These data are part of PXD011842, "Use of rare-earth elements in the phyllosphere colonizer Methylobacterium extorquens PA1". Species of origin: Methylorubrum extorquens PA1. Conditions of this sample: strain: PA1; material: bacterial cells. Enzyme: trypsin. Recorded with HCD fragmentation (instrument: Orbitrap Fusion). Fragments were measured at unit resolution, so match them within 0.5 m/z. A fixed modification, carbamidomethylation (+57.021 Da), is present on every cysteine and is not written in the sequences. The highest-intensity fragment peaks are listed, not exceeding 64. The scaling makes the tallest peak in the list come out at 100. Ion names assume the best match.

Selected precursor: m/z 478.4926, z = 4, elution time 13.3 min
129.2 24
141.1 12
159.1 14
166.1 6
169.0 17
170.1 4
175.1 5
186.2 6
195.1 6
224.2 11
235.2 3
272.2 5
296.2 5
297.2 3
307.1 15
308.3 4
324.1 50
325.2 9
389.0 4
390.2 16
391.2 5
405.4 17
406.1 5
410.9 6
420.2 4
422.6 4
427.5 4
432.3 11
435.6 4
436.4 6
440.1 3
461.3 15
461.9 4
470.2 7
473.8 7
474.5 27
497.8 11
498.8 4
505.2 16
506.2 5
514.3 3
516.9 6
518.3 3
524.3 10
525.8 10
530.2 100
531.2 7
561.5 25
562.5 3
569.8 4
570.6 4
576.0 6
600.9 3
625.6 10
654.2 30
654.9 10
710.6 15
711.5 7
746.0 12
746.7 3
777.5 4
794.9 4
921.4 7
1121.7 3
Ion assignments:
* 159.1 = imm. W
* 175.1 = y1
* 296.2 = a2
* 324.1 = b2
* 390.2 = y4
* 391.2 = y4 iso1
* 461.3 = y10^2
* 497.8 = y16^3
* 505.2 = y5
* 506.2 = y5 iso1
* 524.3 = b10^2
* 525.8 = y11^2
* 530.2 = y17^3
* 561.5 = y12^2
* 625.6 = y13^2
* 654.2 = y14^2
* 710.6 = y15^2
* 746.0 = y16^2
* 777.5 = y8
* 921.4 = y10
* 1121.7 = y12
Candidate sequences:
1. WHPAIGKAEGSGSKDGGTR 99%
Mods: none | Elemental formula: C81H127N27O27 | Calculated monoisotopic mass: 1909.9395 Da | Mass error: +1.0 ppm | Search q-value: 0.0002 | Observed mass: 1909.941 Da | Residues whose order the peaks leave open: W1-H2, G12-K14, G16-T18